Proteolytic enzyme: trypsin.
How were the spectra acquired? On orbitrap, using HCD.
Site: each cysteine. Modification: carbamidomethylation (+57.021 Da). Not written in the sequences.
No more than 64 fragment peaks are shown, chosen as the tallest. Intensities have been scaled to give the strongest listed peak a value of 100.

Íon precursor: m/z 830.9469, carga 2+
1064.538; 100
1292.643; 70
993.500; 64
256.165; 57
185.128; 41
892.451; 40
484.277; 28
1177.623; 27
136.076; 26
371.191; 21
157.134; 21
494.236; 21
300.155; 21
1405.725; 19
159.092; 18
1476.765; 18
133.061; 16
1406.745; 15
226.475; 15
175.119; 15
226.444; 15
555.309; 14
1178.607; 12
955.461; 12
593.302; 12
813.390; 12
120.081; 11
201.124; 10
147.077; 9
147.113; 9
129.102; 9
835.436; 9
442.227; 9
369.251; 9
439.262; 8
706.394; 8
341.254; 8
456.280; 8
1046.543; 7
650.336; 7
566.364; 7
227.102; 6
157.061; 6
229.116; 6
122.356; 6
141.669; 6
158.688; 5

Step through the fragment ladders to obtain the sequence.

With m/z 830.9469 and charge 2+, the precursor has a neutral mass of 1659.879 Da.

y series, read from the C-terminus, starting from water plus a proton (19.018):
y1 175.119: +156.101 = R
y 494.236: +319.117 = an unassigned stretch
y 593.302: +99.066 = V
y 706.394: +113.092 = L/I
y 835.436: +129.042 = E
y 892.451: +57.015 = G
y 993.500: +101.049 = T
y 1064.538: +71.038 = A
y 1177.623: +113.085 = L/I
y 1292.643: +115.020 = D
y 1405.725: +113.082 = L/I
y 1476.765: +71.040 = A
From the last y ion to the intact peptide (MH+): 184.12 = maybe A + L/I; order not shown

Starting from a proton (1.007), the b series reads from the N-terminus:
b2 185.128: +184.121 = maybe A + L/I; order not shown
b3 256.165: +71.037 = A
b4 369.251: +113.086 = L/I
b5 484.277: +115.026 = D

That gives (184.121 Da)ALDLATGELV(319.117 Da)R; these steps do not settle the rest. Each L may be isoleucine.

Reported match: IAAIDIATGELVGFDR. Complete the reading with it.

184.121 = IA (calculated 184.121)
319.117 = GFD (calculated 319.117)
Whole peptide: calculated 1659.883 Da, measured 1659.879.

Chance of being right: 99%
Peak assignments: 1064.538 y10 | 1292.643 y12 | 993.500 y9 | 256.165 b3 | 185.128 b2 | 892.451 y8 | 484.277 b5 | 1177.623 y11 | 371.191 internal AAID | 157.134 a2 | 494.236 y4 | 300.155 internal AID | 1405.725 y13 | 1476.765 y14 | 175.119 y1 | 593.302 y5 | 120.081 imm. F | 201.124 internal ID-CO | 835.436 y7 | 369.251 b4 | 706.394 y6 | 341.254 a4 | 456.280 a5 | 1046.543 y10-H2O | 229.116 internal ID